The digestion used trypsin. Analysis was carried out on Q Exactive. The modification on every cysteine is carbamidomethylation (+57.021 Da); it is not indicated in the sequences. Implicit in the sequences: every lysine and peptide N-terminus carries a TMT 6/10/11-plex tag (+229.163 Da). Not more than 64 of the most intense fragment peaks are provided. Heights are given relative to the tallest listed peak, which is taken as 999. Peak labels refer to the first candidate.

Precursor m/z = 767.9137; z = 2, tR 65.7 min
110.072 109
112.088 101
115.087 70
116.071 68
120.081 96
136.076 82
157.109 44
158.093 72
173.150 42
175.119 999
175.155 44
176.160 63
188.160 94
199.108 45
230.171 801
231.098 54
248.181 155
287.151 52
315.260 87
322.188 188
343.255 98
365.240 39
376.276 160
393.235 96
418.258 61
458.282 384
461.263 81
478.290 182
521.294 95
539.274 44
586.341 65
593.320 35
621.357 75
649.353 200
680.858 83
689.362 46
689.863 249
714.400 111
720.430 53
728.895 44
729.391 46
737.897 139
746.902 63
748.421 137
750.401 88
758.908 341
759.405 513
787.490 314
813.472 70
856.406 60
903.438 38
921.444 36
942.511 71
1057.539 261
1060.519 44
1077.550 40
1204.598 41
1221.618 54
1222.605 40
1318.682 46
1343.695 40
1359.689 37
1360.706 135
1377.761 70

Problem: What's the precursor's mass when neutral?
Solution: Neutral mass: 1533.813 Da; formula: (m/z − 1.00728) × 2.

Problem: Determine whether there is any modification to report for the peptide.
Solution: No, there is none to report.

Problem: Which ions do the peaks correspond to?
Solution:
m/z 175.119: y1
m/z 478.290: y3
m/z 593.320: y4
m/z 1077.550: y8
m/z 539.274: y8++
m/z 343.255: b1
m/z 458.282: b2
m/z 586.341: b3
m/z 714.400: b4
m/z 813.472: b5
m/z 942.511: b6
m/z 1057.539: b7
m/z 1204.598: b8
m/z 1360.706: b9
m/z 680.858: b9++
m/z 157.109: y1-H2O
m/z 158.093: y1-NH3
m/z 461.263: y3-NH3
m/z 1060.519: y8-NH3
m/z 315.260: a1
m/z 758.908: parent-H2O++
m/z 759.405: parent-NH3++
m/z 112.088: immonium R-NH3
m/z 120.081: immonium F
m/z 230.171: intact tag

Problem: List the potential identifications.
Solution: {"LDQQVEDFRR": 0.99}

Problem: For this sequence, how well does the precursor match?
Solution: The calculated m/z is 767.9124, so the error is +1.7 ppm.